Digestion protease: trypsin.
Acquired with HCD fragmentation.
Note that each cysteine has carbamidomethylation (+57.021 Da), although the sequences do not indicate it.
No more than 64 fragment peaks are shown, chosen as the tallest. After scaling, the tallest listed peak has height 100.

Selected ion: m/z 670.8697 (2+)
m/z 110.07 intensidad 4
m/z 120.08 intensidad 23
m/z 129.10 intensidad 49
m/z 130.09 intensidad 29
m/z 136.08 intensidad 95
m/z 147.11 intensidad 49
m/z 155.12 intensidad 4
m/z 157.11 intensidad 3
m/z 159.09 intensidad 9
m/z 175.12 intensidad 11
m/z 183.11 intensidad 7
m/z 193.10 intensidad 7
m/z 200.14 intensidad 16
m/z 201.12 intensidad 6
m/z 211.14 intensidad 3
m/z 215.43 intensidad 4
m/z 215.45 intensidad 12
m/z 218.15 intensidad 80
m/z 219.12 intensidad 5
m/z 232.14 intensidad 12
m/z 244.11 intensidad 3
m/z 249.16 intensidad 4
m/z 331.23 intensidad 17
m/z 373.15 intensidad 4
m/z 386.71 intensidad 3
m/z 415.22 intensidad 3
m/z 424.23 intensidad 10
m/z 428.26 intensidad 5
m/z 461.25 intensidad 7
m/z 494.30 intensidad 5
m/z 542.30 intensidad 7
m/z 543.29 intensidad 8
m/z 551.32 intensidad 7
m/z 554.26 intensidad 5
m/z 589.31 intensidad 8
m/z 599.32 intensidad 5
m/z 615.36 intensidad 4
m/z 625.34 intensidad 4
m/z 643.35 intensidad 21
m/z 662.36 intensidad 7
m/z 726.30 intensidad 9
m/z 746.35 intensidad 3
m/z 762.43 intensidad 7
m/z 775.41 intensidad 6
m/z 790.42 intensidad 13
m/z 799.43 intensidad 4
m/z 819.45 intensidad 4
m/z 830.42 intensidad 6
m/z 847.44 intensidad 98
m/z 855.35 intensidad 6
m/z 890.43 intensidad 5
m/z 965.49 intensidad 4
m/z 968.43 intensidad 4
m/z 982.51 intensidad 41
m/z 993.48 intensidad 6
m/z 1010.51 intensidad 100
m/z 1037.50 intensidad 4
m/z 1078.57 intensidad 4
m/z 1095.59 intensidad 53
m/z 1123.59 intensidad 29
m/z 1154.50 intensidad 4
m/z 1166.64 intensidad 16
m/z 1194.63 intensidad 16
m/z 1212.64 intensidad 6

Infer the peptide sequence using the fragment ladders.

With a charge of 2+, the precursor at m/z 670.8697 amounts to 1339.725 Da as a neutral molecule.

y-ion ladder, read starting at the C-terminus, from H2O plus a proton (19.018):
y1 147.11: +128.09 = K
y2 218.15: +71.04 = A
y3 331.23: +113.08 = L/I
y4 494.30: +163.07 = Y
y5 551.32: +57.02 = G
y7 799.43: +248.11 = a gap consistent with F + T
Subtract the last y ion from the whole peptide (MH+): 541.30 = a gap, left open

Beginning at a proton (1.007), read the b ions from the N-terminus:
b 428.26: +427.25 = a gap, left open
b 542.30: +114.04 = N
b 643.35: +101.05 = T
b 790.42: +147.07 = F
b 847.44: +57.02 = G
b 1010.51: +163.07 = Y
b 1123.59: +113.08 = L/I
b 1194.63: +71.04 = A
End of the b ladder to MH+ - H2O: 128.09 = K

Putting the steps together: [427.25]NTFGYLAK. This is not a full sequence. Each L may be isoleucine.

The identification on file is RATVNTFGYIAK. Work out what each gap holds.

The gap of 427.25 is RATV, calculated 427.254.
Whole peptide: calculated 1339.725 Da, measured 1339.725.

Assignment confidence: 0.99
Marked peaks:
- 120.08: imm(F)
- 129.10: y_1-H2O+
- 130.09: y_1-NH3+
- 136.08: imm(Y)
- 147.11: y_1+
- 200.14: y_2-H2O+
- 201.12: y_2-NH3+
- 218.15: y_2+
- 331.23: y_3+
- 386.71: b_7-H2O++
- 415.22: b_8-H2O++
- 424.23: b_8++
- 428.26: b_4+
- 494.30: y_4+
- 542.30: b_5+
- 551.32: y_5+
- 589.31: b_11-NH3++
- 615.36: a_6+
- 625.34: b_6-H2O+
- 643.35: b_6+
- 662.36: precursor-NH3++
- 762.43: a_7+
- 790.42: b_7+
- 799.43: y_7+
- 819.45: a_8+
- 830.42: b_8-NH3+
- 847.44: b_8+
- 982.51: a_9+
- 993.48: b_9-NH3+
- 1010.51: b_9+
- 1095.59: a_10+
- 1123.59: b_10+
- 1166.64: a_11+
- 1194.63: b_11+